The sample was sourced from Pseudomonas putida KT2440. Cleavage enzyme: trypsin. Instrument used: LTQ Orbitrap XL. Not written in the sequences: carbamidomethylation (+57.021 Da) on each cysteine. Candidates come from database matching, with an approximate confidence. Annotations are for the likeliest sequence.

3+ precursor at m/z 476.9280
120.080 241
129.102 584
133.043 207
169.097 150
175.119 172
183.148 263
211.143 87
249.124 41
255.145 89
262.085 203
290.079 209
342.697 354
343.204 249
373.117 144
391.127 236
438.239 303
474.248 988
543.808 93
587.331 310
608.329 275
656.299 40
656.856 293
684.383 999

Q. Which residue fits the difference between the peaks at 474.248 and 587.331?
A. Here the gap is 113.083, a match for leucine or isoleucine (L/I) with its residue mass of 113.084.

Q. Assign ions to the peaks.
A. 175.119 y1, 343.204 y3, 474.248 y4, 587.331 y5, 684.383 y6, 342.697 y6(2+), 290.079 b2, 391.127 b3, 255.145 y2-NH3, 373.117 b3-H2O, 133.043 a1, 262.085 a2, 169.097 internal AP, 183.148 internal LP-CO, 211.143 internal LP

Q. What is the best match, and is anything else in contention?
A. {"CETLKLPLMAPR": 0.99}

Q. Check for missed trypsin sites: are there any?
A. The sequence shows 1: after K5.